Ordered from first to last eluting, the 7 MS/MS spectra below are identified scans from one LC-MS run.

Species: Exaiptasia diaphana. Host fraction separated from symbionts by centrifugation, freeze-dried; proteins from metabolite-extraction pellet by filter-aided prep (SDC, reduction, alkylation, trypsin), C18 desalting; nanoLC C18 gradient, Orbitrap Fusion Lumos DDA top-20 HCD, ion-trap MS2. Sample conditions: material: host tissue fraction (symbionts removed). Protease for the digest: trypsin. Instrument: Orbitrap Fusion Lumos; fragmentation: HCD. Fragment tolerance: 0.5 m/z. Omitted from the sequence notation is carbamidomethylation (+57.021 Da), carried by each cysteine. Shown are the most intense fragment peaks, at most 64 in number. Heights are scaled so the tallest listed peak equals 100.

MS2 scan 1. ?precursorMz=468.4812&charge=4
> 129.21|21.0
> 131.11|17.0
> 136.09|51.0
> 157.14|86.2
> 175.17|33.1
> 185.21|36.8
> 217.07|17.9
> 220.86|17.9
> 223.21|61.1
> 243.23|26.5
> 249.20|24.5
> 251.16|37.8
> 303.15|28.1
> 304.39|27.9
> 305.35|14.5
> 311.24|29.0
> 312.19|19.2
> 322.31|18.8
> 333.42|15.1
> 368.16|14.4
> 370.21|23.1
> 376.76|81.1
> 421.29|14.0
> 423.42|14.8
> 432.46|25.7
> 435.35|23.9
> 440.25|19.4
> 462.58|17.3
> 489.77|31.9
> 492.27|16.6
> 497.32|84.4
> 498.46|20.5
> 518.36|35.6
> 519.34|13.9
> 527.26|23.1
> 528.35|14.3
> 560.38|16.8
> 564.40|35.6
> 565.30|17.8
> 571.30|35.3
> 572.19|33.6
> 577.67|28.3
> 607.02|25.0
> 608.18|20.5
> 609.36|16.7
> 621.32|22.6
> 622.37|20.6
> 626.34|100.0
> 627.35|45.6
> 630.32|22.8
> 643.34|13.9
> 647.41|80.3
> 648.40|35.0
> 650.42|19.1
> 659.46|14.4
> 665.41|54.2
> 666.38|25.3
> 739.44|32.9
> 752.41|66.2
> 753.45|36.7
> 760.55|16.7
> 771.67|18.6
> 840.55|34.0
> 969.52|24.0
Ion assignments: y1 +R at 175.17 | y2 +K at 303.15 | y4 +KE at 560.38 | y8++ at 489.77 | y9++ +Y at 571.30 | y10++ +A at 607.02 | y11++ +S at 650.42 | y13++ +LE at 771.67 | b6 at 659.46 | y1-H2O at 157.14 | b12-H2O++ at 647.41 | y7++ or y3 at 432.46 | immonium Y at 136.09
Call: ISELESAYDSSEKEKR (high, 99%)

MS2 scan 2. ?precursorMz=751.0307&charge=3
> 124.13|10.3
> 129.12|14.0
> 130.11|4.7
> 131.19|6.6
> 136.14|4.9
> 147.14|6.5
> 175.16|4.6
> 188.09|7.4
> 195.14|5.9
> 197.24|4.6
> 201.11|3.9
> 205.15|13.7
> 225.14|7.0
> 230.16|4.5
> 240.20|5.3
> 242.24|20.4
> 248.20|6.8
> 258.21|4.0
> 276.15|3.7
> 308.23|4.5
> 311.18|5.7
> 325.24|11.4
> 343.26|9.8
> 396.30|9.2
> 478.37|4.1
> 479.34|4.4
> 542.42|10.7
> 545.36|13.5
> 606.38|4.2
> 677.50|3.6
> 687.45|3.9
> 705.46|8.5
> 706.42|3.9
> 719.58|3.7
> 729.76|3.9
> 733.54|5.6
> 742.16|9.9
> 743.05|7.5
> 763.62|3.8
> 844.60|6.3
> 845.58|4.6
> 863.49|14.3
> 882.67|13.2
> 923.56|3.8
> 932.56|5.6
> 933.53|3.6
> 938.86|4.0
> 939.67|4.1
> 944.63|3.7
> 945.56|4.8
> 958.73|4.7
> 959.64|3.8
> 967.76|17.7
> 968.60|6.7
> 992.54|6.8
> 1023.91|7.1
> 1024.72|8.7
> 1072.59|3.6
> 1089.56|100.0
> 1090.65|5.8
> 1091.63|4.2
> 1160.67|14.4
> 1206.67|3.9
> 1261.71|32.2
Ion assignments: y1 +K at 147.14 | y2 +T at 248.20 | y4 +DD at 478.37 | y5 +K at 606.38 | y6 +V at 705.46 | y10 at 1206.67 | y15++ at 882.67 | y17++ +GL at 967.76 | b2 +GM[Oxidation] at 205.15 | b9 at 932.56 | b11 +ID at 1160.67 | y1-H2O at 129.12 | y2-H2O at 230.16 | y6-H2O at 687.45 | y6 isotope at 706.42 | b9 isotope at 933.53
Call: GM[Oxidation]IGLSNNEIDKEEVKDDTK (high, 99%)

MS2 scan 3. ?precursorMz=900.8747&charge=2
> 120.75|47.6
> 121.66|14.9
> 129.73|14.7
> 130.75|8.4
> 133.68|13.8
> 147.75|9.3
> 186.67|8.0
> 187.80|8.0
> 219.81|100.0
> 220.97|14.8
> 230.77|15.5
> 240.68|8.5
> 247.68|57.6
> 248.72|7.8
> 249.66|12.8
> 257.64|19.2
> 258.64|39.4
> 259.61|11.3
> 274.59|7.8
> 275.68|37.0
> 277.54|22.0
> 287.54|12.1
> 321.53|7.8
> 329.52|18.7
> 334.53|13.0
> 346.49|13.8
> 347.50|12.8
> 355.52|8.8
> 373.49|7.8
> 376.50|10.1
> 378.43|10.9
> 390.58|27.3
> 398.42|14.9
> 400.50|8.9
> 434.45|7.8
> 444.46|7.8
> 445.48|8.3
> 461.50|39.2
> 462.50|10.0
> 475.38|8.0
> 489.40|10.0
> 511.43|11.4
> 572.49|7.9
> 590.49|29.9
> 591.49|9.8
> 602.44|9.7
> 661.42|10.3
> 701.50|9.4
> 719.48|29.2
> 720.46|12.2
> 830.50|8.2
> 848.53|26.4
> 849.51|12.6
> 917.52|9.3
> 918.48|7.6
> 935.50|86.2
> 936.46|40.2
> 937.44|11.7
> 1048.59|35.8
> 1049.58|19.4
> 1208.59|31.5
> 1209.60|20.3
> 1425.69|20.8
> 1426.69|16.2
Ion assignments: y4 at 461.50 | y5 +E at 590.49 | y6 +E at 719.48 | y7 +E at 848.53 | y8 +S at 935.50 | y9 +L at 1048.59 | y10 +C at 1208.59 | y12 +GC at 1425.69 | y3-NH3 at 373.49 | y4-NH3 at 444.46 | y5-H2O at 572.49 | y6-H2O at 701.50 | y7-H2O at 830.50 | y8-H2O at 917.52 | y4 isotope at 462.50 | y5 isotope at 591.49 | y6 isotope at 720.46 | y7 isotope at 849.51 | y8 isotope at 936.46 | y9 isotope at 1049.58 | y10 isotope at 1209.60 | y12 isotope at 1426.69
Call: VFEGCCLSEEEADQK (high, 99%)

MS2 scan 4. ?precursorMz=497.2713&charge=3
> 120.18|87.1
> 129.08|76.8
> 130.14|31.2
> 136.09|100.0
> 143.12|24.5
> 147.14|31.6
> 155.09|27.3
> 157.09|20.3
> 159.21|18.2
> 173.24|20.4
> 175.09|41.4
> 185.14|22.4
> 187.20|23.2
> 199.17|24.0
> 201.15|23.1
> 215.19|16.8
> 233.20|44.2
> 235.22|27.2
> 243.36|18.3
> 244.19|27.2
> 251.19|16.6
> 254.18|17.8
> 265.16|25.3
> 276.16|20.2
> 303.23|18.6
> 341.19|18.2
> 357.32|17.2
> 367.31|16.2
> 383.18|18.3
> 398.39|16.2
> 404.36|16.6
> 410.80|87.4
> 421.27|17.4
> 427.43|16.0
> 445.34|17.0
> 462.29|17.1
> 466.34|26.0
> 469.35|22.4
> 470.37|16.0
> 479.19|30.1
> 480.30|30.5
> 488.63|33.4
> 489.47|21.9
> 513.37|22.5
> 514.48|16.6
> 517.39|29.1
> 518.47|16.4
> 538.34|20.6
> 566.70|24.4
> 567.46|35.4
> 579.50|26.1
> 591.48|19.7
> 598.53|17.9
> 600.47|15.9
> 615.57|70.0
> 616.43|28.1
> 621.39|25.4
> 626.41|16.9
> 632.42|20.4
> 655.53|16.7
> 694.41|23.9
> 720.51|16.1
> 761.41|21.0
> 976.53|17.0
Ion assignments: y1 +R at 175.09 | y2 +T at 276.16 | y3 +Q at 404.36 | y4 +L at 517.39 | y5 +D at 632.42 | y6 +E at 761.41 | y7++ +K at 445.34 | y8 +S at 976.53 | y8++ at 488.63 | y9++ +V at 538.34 | y10++ +G at 566.70 | y11++ +P at 615.57 | y11+++ at 410.80 | y1-H2O at 157.09 | a2 at 233.20 | immonium F at 120.18
Call: LFPGVSKEDLQTR (high, 99%)

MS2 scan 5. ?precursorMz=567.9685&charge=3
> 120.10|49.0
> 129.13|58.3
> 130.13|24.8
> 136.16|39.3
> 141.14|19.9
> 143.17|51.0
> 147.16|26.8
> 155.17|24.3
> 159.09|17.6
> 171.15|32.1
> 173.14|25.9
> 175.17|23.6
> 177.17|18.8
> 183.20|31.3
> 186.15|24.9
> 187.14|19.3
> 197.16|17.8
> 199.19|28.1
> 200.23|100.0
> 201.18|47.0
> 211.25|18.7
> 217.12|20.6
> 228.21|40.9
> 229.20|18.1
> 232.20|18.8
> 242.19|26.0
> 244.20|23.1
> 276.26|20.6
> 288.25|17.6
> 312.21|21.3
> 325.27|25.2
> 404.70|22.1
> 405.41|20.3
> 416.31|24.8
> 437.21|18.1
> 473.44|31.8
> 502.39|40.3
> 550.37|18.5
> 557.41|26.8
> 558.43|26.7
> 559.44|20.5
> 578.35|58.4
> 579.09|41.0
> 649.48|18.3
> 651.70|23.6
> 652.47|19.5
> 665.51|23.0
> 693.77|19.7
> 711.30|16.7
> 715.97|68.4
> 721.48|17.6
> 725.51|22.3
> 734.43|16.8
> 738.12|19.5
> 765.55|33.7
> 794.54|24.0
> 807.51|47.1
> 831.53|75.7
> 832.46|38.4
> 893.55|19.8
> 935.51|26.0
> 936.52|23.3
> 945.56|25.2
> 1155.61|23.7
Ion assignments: y1 +R at 175.17 | y2 +T at 276.26 | y3 +E at 405.41 | y7 at 734.43 | y8 +P at 831.53 | y8++ at 416.31 | y9 +N at 945.56 | y9++ at 473.44 | y11 +PL at 1155.61 | y11++ at 578.35 | y12++ +F at 651.70 | y14++ +AT at 738.12 | y15++ +I at 794.54 | b2 +NI at 228.21 | b13++ at 649.48 | a2 at 200.23 | immonium F at 120.10 | y8 isotope at 832.46
Call: NIATFPLNPGGSKETR (high, 99%)

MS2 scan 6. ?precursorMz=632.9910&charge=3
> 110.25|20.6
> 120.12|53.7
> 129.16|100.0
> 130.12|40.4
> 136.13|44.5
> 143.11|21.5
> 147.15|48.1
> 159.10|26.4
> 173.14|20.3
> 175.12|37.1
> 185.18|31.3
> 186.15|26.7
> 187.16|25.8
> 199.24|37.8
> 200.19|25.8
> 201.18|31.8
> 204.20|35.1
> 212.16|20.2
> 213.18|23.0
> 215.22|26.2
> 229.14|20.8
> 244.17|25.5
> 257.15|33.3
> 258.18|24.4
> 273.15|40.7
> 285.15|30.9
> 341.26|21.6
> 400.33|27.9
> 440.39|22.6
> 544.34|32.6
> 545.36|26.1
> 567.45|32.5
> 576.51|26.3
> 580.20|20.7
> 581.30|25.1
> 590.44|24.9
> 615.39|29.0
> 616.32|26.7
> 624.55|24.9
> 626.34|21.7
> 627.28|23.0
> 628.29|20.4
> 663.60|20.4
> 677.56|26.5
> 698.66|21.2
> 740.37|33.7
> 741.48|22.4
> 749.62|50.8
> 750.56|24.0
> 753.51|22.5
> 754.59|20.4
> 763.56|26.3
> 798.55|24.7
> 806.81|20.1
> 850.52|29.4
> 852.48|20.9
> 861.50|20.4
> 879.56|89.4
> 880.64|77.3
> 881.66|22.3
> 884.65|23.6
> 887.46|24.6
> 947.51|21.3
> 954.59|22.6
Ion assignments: y1 +K at 147.15 | y2 +G at 204.20 | y6 at 544.34 | y8 +PV at 740.37 | y14++ at 749.62 | y15++ +D at 806.81 | b2 +HF at 285.15 | b2++ at 143.11 | b3 +D at 400.33 | b5 +PE at 626.34 | b11++ at 677.56 | y1-H2O at 129.16 | y9-NH3 at 852.48 | a2 at 257.15 | immonium F at 120.12
Call: HFDPEFVREPVPGSVGK (high, 99%)

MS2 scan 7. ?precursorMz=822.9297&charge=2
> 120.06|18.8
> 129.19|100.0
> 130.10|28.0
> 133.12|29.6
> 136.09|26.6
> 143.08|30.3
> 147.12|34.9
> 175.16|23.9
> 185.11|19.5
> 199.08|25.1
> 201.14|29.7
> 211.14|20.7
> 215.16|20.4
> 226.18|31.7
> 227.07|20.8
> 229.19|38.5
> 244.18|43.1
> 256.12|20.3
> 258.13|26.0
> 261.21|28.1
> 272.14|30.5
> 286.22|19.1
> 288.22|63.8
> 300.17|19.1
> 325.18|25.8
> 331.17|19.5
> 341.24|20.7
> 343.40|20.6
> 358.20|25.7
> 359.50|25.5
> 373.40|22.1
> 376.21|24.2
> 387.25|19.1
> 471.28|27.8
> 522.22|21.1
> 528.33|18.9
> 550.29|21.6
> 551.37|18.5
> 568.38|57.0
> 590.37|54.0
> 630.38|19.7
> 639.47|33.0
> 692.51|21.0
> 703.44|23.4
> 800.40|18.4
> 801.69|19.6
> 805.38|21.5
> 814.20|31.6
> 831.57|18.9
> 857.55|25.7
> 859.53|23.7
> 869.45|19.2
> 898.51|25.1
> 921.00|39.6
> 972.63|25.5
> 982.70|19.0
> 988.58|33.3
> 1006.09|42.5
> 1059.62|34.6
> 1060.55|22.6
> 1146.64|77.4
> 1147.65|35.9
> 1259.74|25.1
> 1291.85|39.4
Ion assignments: y1 +R at 175.16 | y2 +I at 288.22 | y5 +LND at 630.38 | y7 +LN at 857.55 | y8 +D at 972.63 | y9 +S at 1059.62 | y10 +S at 1146.64 | y11 +I at 1259.74 | b6-H2O at 568.38 | a4 at 358.20 | a5 at 471.28 | parent-H2O++ at 814.20 | y9 isotope at 1060.55 | y10 isotope at 1147.65
Call: KADAISSDLNLNDIR (high, 98%)